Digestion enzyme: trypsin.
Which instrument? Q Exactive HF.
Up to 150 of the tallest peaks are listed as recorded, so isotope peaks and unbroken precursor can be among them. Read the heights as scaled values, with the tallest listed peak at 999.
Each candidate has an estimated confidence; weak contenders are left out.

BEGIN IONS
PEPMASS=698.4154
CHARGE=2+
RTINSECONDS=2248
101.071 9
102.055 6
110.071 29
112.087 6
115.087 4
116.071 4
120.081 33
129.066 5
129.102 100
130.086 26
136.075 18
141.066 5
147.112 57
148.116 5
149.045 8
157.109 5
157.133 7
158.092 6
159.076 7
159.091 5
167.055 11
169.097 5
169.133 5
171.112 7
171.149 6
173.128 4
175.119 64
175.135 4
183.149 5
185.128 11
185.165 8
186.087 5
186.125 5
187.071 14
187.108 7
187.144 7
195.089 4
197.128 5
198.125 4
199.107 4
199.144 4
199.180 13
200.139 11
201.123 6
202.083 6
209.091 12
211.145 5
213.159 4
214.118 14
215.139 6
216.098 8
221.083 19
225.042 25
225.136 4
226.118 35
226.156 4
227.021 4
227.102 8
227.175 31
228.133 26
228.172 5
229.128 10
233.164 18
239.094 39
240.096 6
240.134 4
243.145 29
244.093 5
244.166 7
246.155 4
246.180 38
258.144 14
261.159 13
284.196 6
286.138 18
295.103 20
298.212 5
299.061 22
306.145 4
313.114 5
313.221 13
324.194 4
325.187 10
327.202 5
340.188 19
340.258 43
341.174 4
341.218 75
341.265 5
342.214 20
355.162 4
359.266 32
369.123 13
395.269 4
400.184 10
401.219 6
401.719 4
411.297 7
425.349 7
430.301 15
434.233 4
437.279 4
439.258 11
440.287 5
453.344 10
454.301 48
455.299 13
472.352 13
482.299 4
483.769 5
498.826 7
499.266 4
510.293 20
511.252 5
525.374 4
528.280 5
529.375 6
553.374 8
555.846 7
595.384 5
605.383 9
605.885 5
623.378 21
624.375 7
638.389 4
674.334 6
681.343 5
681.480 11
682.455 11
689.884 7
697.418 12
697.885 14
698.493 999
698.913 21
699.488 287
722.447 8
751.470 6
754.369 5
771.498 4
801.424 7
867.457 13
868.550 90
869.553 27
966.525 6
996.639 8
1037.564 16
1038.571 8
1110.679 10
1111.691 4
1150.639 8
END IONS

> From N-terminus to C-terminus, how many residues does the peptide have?
The peptide is 13 residues long.

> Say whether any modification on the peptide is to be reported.
No.

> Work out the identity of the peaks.
mz,ion
147.112,y1
246.180,y2
359.266,y3
430.301,y4
529.375,y5
771.498,y7
868.550,y8
996.639,y9
498.826,y9^2+
1110.679,y10
555.846,y10^2+
605.383,y11^2+
187.071,b2
286.138,b3
400.184,b4
528.280,b5
754.369,b7
867.457,b8
434.233,b8^2+
966.525,b9
483.769,b9^2+
1037.564,b10
1150.639,b11
129.102,y1-H2O
130.086,y1-NH3
228.172,y2-H2O
313.221,y6-NH3^2+
511.252,b5-NH3
159.076,a2
258.144,a3
284.196,IVA internal
340.188,PEI internal
342.214,VNK internal
439.258,PEIV internal
510.293,PEIVA internal
623.378,PEIVAL internal
102.055,imm(E)
148.116,y1 isotope
605.885,y11^2+ isotope
869.553,y8 isotope
1038.571,b10 isotope
1111.691,y10 isotope

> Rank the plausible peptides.
ADVNKPEIVALVK, confident, 99%

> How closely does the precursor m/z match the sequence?
The mass error is +2.1 ppm, as the calculated m/z is 698.4139.

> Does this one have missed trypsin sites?
There are none.

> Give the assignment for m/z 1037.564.
That peak, m/z 1037.564, is b10: the first 10 residues (ADVNKPEIVA), charge 1+.